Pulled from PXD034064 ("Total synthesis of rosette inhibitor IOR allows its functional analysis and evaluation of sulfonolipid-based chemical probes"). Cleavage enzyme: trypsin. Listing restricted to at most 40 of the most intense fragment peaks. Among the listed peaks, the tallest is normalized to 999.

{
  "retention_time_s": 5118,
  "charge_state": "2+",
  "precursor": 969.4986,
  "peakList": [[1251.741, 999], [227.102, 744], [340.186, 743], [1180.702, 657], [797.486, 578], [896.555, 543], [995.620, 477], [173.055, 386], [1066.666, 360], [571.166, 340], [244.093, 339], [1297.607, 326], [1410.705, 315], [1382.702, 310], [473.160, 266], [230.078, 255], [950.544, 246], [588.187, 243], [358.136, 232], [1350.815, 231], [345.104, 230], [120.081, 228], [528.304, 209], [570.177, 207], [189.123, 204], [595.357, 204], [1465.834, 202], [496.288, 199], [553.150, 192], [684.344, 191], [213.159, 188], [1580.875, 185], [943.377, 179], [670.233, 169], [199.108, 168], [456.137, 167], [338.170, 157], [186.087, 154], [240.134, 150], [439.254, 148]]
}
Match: DGANDDVANAVVRLPEIVA
Match confidence: confident
Modified residues: none; Calculated mass: 1936.9854 Da; Precursor mass error: -1.4 ppm; Cleavages seen: 14 of 18; Measured neutral mass: 1936.983 Da; Cleavage: one end was not made by the enzyme; Stretches of unproven order: D1-G2, P15-I17, V18-A19
Interpreted peaks: 1251.741 is y12 | 227.102 is internal PE | 340.186 is internal LPE | 1180.702 is y11 | 797.486 is y7 | 896.555 is y8 | 995.620 is y9 | 173.055 is b2 | 1066.666 is y10 | 571.166 is b6-NH3 | 244.093 is b3 | 1297.607 is b13 | 1410.705 is b14 | 1382.702 is a14 | 473.160 is b5 | 230.078 is internal ND | 588.187 is b6 | 358.136 is b4 | 1350.815 is y13 | 345.104 is internal NDD | 528.304 is y5 | 570.177 is b6-H2O | 189.123 is y2 | 1465.834 is y14 | 496.288 is internal RLPE | 213.159 is internal IV | 1580.875 is y15 | 943.377 is b10 | 670.233 is b7-NH3 | 199.108 is internal PE-CO | 456.137 is b5-NH3 | 186.087 is internal AN | 439.254 is internal PEIV